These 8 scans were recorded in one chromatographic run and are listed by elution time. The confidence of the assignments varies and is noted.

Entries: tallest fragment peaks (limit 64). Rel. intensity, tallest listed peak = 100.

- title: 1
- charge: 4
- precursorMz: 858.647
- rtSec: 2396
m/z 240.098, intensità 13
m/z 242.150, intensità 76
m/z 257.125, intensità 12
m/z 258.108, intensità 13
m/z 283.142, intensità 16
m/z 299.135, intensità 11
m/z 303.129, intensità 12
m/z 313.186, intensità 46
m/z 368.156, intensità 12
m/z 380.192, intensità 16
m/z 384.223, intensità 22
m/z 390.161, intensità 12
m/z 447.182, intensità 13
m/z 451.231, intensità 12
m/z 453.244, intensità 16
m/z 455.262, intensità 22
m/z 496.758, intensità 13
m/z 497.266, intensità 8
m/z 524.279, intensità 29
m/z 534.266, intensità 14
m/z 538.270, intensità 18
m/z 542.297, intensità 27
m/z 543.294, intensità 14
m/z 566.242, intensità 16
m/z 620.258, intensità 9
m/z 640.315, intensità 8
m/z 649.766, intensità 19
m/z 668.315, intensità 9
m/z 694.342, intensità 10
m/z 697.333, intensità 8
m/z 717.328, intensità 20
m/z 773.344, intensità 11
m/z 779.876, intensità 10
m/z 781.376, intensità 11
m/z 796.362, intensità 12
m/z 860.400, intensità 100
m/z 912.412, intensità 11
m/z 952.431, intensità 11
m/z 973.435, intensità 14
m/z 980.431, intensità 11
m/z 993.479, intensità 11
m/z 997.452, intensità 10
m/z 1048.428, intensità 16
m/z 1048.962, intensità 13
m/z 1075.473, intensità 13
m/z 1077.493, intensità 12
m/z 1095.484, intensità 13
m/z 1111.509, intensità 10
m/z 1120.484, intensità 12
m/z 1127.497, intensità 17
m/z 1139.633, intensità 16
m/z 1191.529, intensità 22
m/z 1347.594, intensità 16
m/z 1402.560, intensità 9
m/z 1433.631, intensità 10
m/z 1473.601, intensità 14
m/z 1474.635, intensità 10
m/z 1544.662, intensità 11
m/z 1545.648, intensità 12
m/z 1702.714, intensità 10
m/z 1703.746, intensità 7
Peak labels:
| m/z | ion |
|---|---|
| 566.242 | y6 |
| 980.431 | y11 |
| 242.150 | b2 +IQ |
| 313.186 | b3 +A |
| 384.223 | b4 +A |
| 455.262 | b5 +A |
| 542.297 | b6 +S |
| 303.129 | y3-18 |
| 390.161 | y4-18 |
| 620.258 | y7-17 |
| 524.279 | b6-18 |
| 257.125 | ANA internal |
| 283.142 | PAN internal |
| 380.192 | PPAN internal |
| 451.231 | PPANA internal |
Call: IQAAASPPANATAASDTNAGDRGQTNNAASASASNST, probability 60%

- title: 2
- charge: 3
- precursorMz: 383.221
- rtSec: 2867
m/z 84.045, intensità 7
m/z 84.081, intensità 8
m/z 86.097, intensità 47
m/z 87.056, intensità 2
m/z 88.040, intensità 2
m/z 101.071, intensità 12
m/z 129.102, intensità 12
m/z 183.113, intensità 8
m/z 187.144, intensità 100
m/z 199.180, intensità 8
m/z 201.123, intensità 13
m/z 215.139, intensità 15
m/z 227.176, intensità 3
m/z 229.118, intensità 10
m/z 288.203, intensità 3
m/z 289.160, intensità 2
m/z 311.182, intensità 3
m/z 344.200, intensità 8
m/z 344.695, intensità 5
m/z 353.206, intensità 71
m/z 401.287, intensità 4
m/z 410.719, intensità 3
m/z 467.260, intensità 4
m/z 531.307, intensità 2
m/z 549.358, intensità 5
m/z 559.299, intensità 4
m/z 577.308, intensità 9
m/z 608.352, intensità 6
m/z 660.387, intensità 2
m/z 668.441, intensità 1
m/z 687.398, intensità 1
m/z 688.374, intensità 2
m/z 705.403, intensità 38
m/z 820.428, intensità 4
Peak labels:
| m/z | ion |
|---|---|
| 608.352 | y5 |
| 705.403 | y6 +P |
| 353.206 | y6(2+) |
| 820.428 | y7 +D |
| 410.719 | y7(2+) |
| 467.260 | y8(2+) +L |
| 215.139 | b2 +TL |
| 129.102 | y1-18 |
| 687.398 | y6-18 |
| 688.374 | y6-17 |
| 344.200 | y6-18(2+) |
| 344.695 | y6-17(2+) |
| 187.144 | a2 |
| 199.180 | LL-28 internal |
| 201.123 | LD-28 internal |
| 227.176 | LL internal |
| 229.118 | LD internal |
| 311.182 | PGR internal |
| 559.299 | PGRFT internal |
| 84.081 | imm. K-17 |
| 86.097 | imm. L/I |
| 88.040 | imm. D |
Call: TLLDPGRFTK, probability 90%
Elemental formula: C52H86N14O15
Calculated monoisotopic mass: 1146.6397 Da
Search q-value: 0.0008
Residues the ladder does not order: T1-L2, G6-K10

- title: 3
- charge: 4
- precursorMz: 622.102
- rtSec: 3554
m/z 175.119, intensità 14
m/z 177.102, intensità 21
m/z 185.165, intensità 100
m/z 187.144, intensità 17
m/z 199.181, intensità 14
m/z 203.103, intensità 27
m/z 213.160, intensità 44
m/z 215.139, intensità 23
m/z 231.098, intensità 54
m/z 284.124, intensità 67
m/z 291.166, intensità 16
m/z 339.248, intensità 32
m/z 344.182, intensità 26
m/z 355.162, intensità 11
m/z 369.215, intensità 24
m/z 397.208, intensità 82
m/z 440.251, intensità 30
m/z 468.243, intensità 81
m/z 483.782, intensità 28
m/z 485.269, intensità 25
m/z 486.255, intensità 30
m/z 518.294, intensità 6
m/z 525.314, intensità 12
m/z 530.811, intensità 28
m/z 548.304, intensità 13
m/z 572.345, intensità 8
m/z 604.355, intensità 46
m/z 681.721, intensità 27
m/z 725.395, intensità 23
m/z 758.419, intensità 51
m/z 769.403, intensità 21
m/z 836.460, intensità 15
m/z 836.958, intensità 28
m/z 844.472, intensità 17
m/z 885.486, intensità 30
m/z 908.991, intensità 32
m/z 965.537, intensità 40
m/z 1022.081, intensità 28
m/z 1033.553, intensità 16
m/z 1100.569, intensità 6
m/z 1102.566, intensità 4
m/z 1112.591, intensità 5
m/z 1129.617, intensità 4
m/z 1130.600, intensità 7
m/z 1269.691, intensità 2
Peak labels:
| m/z | ion |
|---|---|
| 291.166 | y3 +SGK |
| 548.304 | y5 +KE |
| 1033.553 | y10 |
| 844.472 | y15(2+) |
| 908.991 | y16(2+) +E |
| 965.537 | y17(2+) +L |
| 1022.081 | y18(2+) +L |
| 681.721 | y18(3+) |
| 758.419 | y20(3+) +TE |
| 213.160 | b2 +VL |
| 185.165 | a2 |
| 344.182 | LTE internal |
Call: VLTELLEQERLKATEAIKESGK, probability 90%
Elemental formula: C108H189N29O37
Calculated monoisotopic mass: 2484.3799 Da
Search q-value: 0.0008
Residues the ladder does not order: V1-L2, T3-E4, Q8-K12, A13-I17, K18-E19, S20-K22

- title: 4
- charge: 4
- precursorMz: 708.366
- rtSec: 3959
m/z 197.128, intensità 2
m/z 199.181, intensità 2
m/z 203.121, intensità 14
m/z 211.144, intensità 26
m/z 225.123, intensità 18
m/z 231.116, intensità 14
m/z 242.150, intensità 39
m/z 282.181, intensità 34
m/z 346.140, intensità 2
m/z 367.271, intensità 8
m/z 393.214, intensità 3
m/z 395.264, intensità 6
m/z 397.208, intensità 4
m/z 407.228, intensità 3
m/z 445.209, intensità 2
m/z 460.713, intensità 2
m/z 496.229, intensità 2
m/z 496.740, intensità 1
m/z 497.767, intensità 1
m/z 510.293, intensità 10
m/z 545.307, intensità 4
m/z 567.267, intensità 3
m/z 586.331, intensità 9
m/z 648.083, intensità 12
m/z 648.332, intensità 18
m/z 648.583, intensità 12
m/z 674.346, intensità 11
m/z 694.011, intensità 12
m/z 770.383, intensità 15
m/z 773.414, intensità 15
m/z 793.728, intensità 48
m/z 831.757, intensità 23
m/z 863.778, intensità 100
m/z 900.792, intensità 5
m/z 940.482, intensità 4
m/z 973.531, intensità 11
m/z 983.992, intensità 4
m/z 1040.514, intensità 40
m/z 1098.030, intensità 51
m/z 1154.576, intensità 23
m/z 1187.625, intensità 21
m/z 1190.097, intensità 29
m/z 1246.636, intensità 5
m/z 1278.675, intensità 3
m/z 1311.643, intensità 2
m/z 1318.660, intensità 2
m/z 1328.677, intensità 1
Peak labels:
| m/z | ion |
|---|---|
| 1278.675 | y10 |
| 1040.514 | y18(2+) |
| 694.011 | y18(3+) |
| 1098.030 | y19(2+) +D |
| 1154.576 | y20(2+) +I |
| 1190.097 | y21(2+) +A |
| 793.728 | y21(3+) |
| 1246.636 | y22(2+) +L |
| 863.778 | y23(3+) +P |
| 648.083 | y23(4+) |
| 242.150 | b2 +IQ |
| 1328.677 | b24(2+) |
| 225.123 | b2-17 |
| 211.144 | PL internal |
| 282.181 | PLA internal |
| 395.264 | PLAI internal |
| 510.293 | PLAID internal |
| 648.332 | y23(4+) isotope |
| 648.583 | y23(4+) 2nd isotope |
Call: IQPLAIDGGSKDEIDRKLEGFMNQR, probability 90%
Elemental formula: C121H200N36O40S
Calculated monoisotopic mass: 2829.4443 Da
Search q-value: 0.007
Residues the ladder does not order: I1-Q2, G8-D15, R16-Q24

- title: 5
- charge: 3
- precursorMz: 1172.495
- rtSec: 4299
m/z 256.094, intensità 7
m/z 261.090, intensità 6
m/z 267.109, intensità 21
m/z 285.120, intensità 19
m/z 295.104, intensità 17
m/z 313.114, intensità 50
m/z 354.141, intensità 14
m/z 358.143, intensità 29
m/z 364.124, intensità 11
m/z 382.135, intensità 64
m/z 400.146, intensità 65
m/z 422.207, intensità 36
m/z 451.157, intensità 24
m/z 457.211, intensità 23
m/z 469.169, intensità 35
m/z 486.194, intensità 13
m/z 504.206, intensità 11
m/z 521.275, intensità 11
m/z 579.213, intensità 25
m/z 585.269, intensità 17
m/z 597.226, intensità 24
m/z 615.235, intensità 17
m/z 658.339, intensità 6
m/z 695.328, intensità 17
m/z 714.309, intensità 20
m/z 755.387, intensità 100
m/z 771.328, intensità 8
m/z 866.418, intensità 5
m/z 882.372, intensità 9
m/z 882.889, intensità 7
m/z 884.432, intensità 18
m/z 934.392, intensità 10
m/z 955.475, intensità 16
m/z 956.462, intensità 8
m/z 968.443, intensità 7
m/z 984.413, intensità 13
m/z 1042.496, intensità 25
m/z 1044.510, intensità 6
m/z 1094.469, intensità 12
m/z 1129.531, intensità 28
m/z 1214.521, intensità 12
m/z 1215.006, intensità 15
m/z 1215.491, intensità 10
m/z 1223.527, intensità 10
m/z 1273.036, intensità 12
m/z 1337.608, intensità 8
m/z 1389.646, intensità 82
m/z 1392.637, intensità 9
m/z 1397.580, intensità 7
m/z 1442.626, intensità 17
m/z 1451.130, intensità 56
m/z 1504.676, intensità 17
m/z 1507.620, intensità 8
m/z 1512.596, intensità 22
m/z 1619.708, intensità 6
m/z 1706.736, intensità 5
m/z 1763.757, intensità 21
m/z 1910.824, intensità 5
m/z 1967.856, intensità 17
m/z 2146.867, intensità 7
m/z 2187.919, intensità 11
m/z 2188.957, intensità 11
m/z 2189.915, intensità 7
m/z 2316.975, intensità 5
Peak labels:
| m/z | ion |
|---|---|
| 422.207 | y4 |
| 521.275 | y5 +V |
| 658.339 | y6 +H |
| 755.387 | y7 +P |
| 884.432 | y8 +E |
| 955.475 | y9 +A |
| 1042.496 | y10 +S |
| 1129.531 | y11 +S |
| 1389.646 | y13 +PY |
| 695.328 | y13(2+) |
| 1504.676 | y14 +D |
| 1619.708 | y15 +D |
| 1706.736 | y16 +S |
| 1763.757 | y17 +G |
| 882.372 | y17(2+) |
| 1910.824 | y18 +F |
| 1967.856 | y19 +G |
| 2187.919 | y21 +GY |
| 1094.469 | y21(2+) |
| 2316.975 | y22 +E |
| 1451.130 | y27(2+) |
| 256.094 | b3 +[-17.0265]-QGS |
| 313.114 | b4 +G |
| 400.146 | b5 +S |
| 615.235 | b7 +SQ |
| 866.418 | y8-18 |
| 295.104 | b4-18 |
| 382.135 | b5-18 |
| 469.169 | b6-18 |
| 597.226 | b7-18 |
| 285.120 | a4 |
| 261.090 | ME internal |
| 358.143 | PME internal |
| 457.211 | PMEV internal |
| 585.269 | PMEVQ internal |
| 714.309 | PMEVQE internal |
Call: [-17.0265]-QGSGSSQPMEVQEGYGFGSDDPYSSAEPHVSGMK, probability 99%
Elemental formula: C148H215N39O57S2
Calculated monoisotopic mass: 3514.4565 Da
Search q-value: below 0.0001
Residues the ladder does not order: Q1-S3, S6-Q7, P8-Q12, G14-Y15, P22-Y23, S31-K34

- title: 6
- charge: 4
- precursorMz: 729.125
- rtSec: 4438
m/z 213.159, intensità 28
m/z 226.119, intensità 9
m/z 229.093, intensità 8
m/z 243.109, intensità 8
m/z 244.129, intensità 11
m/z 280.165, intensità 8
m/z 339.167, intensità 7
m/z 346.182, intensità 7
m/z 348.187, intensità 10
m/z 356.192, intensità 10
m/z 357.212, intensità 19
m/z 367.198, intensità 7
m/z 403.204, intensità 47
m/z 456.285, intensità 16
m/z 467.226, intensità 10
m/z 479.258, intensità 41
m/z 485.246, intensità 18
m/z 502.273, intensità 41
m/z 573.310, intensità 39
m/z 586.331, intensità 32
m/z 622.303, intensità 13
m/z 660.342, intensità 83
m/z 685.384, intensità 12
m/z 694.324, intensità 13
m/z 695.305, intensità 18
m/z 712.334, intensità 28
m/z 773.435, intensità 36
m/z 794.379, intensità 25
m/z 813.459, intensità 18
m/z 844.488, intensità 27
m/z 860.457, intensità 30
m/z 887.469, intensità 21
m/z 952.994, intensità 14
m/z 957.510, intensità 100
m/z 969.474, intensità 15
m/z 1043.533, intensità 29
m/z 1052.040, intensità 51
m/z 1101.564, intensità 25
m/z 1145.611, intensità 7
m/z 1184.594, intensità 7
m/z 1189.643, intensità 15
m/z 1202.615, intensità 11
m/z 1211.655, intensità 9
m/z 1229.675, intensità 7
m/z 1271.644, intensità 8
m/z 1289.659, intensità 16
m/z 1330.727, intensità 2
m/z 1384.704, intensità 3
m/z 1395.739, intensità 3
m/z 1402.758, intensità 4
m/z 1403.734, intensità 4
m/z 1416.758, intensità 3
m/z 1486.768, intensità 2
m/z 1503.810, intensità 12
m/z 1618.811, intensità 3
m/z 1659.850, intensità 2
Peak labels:
| m/z | ion |
|---|---|
| 348.187 | y3 +SNK |
| 485.246 | y4 +H |
| 622.303 | y5 +H |
| 1189.643 | y10 |
| 1416.758 | y12 +QV |
| 1503.810 | y13 +S |
| 887.469 | y16(2+) +NGV |
| 952.994 | y17(2+) +M |
| 1052.040 | y19(2+) +PT |
| 1101.564 | y20(2+) +V |
| 243.109 | b2 +QN |
| 356.192 | b3 +L |
| 712.334 | b7 |
| 244.129 | y2-17 |
| 1486.768 | y13-17 |
| 1043.533 | y19-17(2+) |
| 1384.704 | y26-17(2+) |
| 339.167 | b3-17 |
| 467.226 | b4-17 |
| 694.324 | b7-18 |
| 695.305 | b7-17 |
| 794.379 | b8-17 |
| 229.093 | GGN internal |
Call: QNLQGGNVPTMNGVSQVLQNVLHHSNK, probability 90%
Elemental formula: C122H201N41O40S
Calculated monoisotopic mass: 2912.4675 Da
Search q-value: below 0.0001
Residues the ladder does not order: Q1-N2, Q4-N7, P9-T10, N12-V14, Q16-V17, L18-L22, S25-K27
Likely also present: LVSGVLGSALSTGSPSLSAVGNGR, charge 3, m/z 729.40; its peaks: b2 213.159, y3 346.182, b4 357.212, y4 403.204, y5 502.273, y6 573.310, y7 660.342, y9 860.457, y10 957.510, y13 1202.615, b14 1229.675

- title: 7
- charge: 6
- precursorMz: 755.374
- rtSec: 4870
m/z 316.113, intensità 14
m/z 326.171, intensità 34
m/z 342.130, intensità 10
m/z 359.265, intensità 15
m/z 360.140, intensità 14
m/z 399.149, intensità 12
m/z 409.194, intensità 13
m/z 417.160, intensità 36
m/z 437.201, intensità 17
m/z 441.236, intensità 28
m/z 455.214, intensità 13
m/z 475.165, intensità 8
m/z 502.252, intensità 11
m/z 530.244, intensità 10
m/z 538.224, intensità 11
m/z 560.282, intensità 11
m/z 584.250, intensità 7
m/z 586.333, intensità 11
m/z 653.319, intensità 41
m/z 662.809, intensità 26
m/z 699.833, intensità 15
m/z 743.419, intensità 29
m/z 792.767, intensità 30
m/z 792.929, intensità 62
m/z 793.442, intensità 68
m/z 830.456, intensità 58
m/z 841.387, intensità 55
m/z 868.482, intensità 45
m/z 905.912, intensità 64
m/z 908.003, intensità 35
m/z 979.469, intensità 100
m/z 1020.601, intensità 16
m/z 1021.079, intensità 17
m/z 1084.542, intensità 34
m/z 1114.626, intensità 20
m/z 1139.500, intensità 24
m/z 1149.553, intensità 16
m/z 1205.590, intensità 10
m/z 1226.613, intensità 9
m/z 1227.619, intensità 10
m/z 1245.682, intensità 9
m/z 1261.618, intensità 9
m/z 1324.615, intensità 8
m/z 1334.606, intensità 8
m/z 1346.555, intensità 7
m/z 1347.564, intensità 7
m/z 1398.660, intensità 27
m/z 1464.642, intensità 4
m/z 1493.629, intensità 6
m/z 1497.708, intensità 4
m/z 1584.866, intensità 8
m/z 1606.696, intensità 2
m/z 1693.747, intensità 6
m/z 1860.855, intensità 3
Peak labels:
| m/z | ion |
|---|---|
| 979.469 | y8 |
| 1398.660 | y12 |
| 699.833 | y12(2+) |
| 653.319 | y17(3+) |
| 1084.542 | y19(2+) +PL |
| 1334.606 | b12 |
| 1693.747 | b15 +ETE |
| 316.113 | GEE internal |
| 326.171 | EVP internal |
| 342.130 | EET-18 internal |
| 360.140 | EET internal |
| 417.160 | GEET internal |
| 441.236 | PTLE internal |
| 560.282 | PPHEV internal |
Call: SLFGEDEKELGEETEIIPTLEPLPPHEVPGHQSVFMNEPR, probability 60%

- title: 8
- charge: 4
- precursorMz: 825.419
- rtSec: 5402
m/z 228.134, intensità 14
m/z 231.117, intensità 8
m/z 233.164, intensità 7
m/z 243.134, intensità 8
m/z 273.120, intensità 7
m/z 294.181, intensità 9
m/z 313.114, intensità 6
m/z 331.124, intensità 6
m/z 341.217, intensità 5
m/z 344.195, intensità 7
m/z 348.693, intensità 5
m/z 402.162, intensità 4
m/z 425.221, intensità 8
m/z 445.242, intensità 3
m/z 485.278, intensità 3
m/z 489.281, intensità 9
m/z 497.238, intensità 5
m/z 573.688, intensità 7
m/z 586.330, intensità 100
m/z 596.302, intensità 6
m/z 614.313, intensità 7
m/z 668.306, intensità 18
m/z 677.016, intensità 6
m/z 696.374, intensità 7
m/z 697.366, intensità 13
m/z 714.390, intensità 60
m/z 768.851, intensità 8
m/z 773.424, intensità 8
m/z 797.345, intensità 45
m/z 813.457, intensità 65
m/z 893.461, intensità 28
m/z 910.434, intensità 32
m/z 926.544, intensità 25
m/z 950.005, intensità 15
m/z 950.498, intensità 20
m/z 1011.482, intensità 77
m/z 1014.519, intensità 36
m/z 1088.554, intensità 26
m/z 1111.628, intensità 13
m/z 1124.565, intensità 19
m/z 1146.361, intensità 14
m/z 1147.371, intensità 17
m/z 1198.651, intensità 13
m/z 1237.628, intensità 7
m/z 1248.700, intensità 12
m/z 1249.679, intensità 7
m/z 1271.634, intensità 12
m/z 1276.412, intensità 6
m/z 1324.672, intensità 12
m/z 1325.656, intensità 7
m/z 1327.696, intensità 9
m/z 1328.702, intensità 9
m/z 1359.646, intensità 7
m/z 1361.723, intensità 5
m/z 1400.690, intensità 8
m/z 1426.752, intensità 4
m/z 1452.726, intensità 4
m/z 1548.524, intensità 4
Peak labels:
| m/z | ion |
|---|---|
| 294.181 | y2 +FK |
| 425.221 | y3 +M |
| 668.306 | y5 +NE |
| 797.345 | y6 +E |
| 910.434 | y7 +L |
| 1011.482 | y8 +T |
| 1124.565 | y9 +L |
| 1271.634 | y10 +F |
| 231.117 | b2 +MV |
| 1359.646 | b12 |
| 893.461 | b16(2+) |
| 950.005 | b17(2+) +I |
| 1014.519 | b18(2+) +E |
| 497.238 | y8-18(2+) |
Call: MVEKEKDALEGEKNIAIEFLTLENEMFK, probability 90%
Elemental formula: C146H236N34O48S2
Calculated monoisotopic mass: 3297.6513 Da
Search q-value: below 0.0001
Residues the ladder does not order: M1-V2, E3-E12, K13-A16, N24-E25, F27-K28

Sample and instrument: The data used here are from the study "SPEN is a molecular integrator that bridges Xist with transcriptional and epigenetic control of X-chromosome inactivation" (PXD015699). organism=Mus musculus. Conditions of this sample: material: nuclear extract; extract: GFP-trap immunoprecipitate. Digestion protease: trypsin. Tandem mass spectra were obtained on Q Exactive HF-X by means of HCD fragmentation.